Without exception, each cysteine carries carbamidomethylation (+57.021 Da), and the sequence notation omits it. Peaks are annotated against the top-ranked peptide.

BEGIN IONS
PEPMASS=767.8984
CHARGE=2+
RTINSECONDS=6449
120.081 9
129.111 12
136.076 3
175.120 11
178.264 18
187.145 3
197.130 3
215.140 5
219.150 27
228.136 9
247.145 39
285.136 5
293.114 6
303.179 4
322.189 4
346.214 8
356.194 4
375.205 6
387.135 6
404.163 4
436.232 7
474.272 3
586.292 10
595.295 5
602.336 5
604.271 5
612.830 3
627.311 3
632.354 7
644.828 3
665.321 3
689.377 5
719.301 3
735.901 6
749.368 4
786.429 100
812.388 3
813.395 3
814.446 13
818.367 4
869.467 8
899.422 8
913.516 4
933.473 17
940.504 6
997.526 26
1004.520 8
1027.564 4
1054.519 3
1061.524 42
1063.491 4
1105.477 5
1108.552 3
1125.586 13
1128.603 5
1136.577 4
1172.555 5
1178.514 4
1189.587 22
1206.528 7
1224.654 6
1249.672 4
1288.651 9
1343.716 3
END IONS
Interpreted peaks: 786.429 y7, 1061.524 y10, 247.145 b2, 219.150 a2, 997.526 y10-CH4SO, 1189.587 y11, 933.473 y8, 1125.586 y11-CH4SO, 175.120 y1, 228.136 int(VQ), 1288.651 y12, 120.081 imm F, 869.467 y8-CH4SO, 346.214 b3, 436.232 y3, 632.354 y5, 735.901 parent-CH4SO++, 940.504 y9-CH4SO, 375.205 int(FVQ), 1224.654 y12-CH4SO, 689.377 y6, 1172.555 y11-NH3, 595.295 y11++, 602.336 b6, 322.189 y2, 404.163 int(QGAM(ox)), 356.194 int(VQGA), 749.368 b7, 474.272 b4, 644.828 y12++, 612.830 y12-CH4SO++, 197.130 int(PV)
Possible sequences:
* VFVQGAM(ox)PGPVNFR - firm, 99%
Modified residues: oxidation on M7; Calculated monoisotopic mass: 1533.7762 Da; Precursor error: +3.9 ppm; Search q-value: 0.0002; Organism: Rhizobium etli; Measured neutral mass: 1533.782 Da; Residues whose order the peaks leave open: V1-F2, G5-A6, P10-V11

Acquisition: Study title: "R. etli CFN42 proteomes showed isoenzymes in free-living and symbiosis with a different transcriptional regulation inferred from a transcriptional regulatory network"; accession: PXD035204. The sample was sourced from Rhizobium etli CFN 42. Experimental condition: strain: CFN42; material: bacteroids from root nodules; setting: symbiosis with Phaseolus vulgaris; time: 18 days post-inoculation. Proteins were proteolysed with trypsin. Instrument: LTQ (fragmentation by HCD).